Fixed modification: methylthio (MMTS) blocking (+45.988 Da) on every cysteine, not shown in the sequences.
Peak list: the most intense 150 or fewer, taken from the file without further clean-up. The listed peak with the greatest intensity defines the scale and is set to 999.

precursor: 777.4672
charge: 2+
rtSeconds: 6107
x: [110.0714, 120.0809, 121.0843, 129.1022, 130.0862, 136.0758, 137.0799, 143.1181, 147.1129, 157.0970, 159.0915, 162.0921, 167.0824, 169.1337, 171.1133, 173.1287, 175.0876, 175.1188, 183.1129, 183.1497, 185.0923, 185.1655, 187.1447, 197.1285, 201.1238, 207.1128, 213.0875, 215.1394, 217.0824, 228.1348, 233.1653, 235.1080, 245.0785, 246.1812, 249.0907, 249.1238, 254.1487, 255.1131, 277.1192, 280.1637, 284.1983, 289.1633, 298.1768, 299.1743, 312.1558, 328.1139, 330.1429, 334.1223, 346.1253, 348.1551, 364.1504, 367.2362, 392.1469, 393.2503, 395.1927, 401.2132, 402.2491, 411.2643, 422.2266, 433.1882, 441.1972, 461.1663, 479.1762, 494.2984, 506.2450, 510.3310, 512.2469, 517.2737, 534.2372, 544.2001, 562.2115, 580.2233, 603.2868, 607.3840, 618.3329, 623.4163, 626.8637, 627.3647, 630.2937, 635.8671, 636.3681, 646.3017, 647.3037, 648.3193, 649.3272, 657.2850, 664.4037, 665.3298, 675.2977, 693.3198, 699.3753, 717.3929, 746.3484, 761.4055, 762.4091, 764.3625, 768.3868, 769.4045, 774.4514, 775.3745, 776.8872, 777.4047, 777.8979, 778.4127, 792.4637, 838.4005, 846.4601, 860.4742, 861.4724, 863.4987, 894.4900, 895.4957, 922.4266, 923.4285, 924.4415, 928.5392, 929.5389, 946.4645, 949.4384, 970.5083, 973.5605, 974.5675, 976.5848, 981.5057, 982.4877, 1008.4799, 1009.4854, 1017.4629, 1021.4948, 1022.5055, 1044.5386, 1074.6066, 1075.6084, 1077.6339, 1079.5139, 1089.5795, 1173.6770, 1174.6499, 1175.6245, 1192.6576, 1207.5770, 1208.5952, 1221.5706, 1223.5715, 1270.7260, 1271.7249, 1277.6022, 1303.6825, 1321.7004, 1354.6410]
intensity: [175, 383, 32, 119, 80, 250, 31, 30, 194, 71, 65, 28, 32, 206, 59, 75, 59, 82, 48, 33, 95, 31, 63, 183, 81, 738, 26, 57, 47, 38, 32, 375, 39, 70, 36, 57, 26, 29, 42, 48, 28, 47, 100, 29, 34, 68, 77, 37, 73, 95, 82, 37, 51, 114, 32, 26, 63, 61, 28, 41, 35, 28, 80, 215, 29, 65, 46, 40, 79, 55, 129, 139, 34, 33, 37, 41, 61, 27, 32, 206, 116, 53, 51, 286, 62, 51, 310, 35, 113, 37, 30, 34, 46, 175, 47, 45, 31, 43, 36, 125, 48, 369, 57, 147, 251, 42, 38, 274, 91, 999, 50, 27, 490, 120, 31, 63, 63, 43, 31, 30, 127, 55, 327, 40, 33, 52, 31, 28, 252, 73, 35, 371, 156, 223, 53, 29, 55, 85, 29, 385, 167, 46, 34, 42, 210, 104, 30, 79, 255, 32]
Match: LGIPVTIVLPESTSK
Confidence: very strong, 99%
Modified residues: none
Molecular formula: C71H124N16O22
Matched intensity: 20%
Bonds covered: 10 of 14
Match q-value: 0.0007
Protein: Serine dehydratase-like (Sdsl, A0A6N3IN21)
Organism: Rattus norvegicus
Observed mass: 1552.920 Da
Order taken from the database: L1-G2, P10-E11, S12-S14
Fragment annotation:
y1 147.1129
y4 422.2266
y6 648.3193
y7 761.4055
y8 860.4742
y9 973.5605
y10 1074.6066
y11 1173.6770
y12 1270.7260
y12^2 635.8671
b2 171.1133
b3 284.1983
y1-H2O 129.1022
y1-NH3 130.0862
y5-NH3 534.2372
y12-H2O^2 626.8637
a2 143.1181
y12-H2O^2 13C 627.3647
y12^2 13C 636.3681
y6 13C 649.3272
y7 13C 762.4091
y8 13C 861.4724
y9 13C 974.5675
y10 13C 1075.6084
y12 13C 1271.7249

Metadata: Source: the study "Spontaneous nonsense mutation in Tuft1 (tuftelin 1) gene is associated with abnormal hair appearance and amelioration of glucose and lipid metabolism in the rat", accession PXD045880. The sample derives from Rattus norvegicus. The study asks how a spontaneous nonsense mutation in the Tuft1 gene, found in the BXH6 recombinant inbred rat strain, affects glucose and lipid metabolism. Liver proteomes of four wild-type and four Tuft1 mutant BXH6 rats were compared by label-free DDA proteomics. Sample conditions: strain: BXH6 recombinant inbred; material: liver; genotype: wild type. Digestion protease: trypsin. The mass spectrometer used was Orbitrap Exploris 480, with HCD as the fragmentation method.